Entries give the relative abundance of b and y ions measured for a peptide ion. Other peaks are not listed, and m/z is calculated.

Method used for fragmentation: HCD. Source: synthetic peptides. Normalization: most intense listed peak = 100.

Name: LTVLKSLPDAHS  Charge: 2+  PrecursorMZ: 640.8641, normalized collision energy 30
106.050; 9 y1
215.139; 49 b2
243.109; 61 y2
314.146; 63 y3
314.207; 46 b3
427.292; 22 b4
427.722; 9 y8^2
484.264; 24 y9^2
526.226; 100 y5
533.798; 38 y10^2
555.386; 11 b5
584.322; 39 y11^2
588.343; 42 b11^2
639.310; 29 y6
642.419; 21 b6
726.342; 97 y7
755.503; 22 b7
854.437; 78 y8
967.521; 55 y9
1038.619; 36 b10
1066.589; 14 y10
1167.637; 7 y11

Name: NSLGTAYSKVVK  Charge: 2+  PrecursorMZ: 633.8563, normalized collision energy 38
147.113; 39 y1
202.082; 100 b2
246.181; 26 y2
315.166; 43 b3
345.250; 13 y3
372.188; 5 b4
473.345; 17 y4
476.777; 8 y9^2
533.319; 3 y10^2
560.377; 32 y5
723.440; 35 y6
794.477; 33 y7
895.525; 21 y8
952.546; 96 y9
1021.531; 3 b10
1065.630; 17 y10

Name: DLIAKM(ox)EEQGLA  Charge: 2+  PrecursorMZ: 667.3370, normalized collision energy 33
203.139; 25 y2
229.118; 100 b2
260.160; 6 y3
342.202; 39 b3
388.219; 4 y4
413.239; 14 b4
473.731; 3 b8^2
537.760; 4 b9^2
541.334; 2 b5
566.271; 20 b10^2
688.370; 4 b6
817.412; 6 b7
921.435; 4 y8
946.455; 9 b8
992.472; 8 y9
1074.514; 2 b9
1105.556; 2 y10
1131.535; 14 b10

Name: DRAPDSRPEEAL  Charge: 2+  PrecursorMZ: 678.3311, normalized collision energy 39
132.102; 13 y1
203.139; 10 y2
272.135; 29 b2
343.172; 11 b3
399.696; 13 b7^2
440.225; 26 b4
507.249; 5 y9^2
512.744; 13 b9^2
555.252; 92 b5
558.277; 13 y5
577.265; 13 b10^2
612.784; 8 b11^2
620.818; 74 y11^2
642.284; 6 b6
714.378; 3 y6
798.385; 3 b7
801.410; 100 y7
916.437; 10 y8
1013.490; 29 y9
1084.527; 18 y10

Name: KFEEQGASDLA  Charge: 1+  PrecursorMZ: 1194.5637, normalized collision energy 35
203.139; 5 y2
276.171; 27 b2
405.213; 37 b3
534.256; 35 b4
661.315; 18 y7
662.314; 52 b5
719.336; 22 b6
790.358; 62 y8
877.405; 28 b8
992.432; 100 b9
1105.516; 33 b10

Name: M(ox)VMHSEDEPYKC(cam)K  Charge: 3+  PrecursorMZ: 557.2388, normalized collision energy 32
147.113; 17 y1
247.111; 20 b2
307.143; 42 y2
348.181; 100 y5^2
378.152; 13 b3
412.702; 15 y6^2
423.660; 11 b7^2
435.238; 21 y3
515.211; 8 b4
578.253; 24 y9^2
598.302; 29 y4
646.782; 48 y10^2
695.354; 76 y5
712.303; 52 y11^2
731.285; 13 b6
824.397; 7 y6
846.312; 37 b7
939.424; 14 y7
975.355; 22 b8
1068.467; 7 y8
1155.499; 19 y9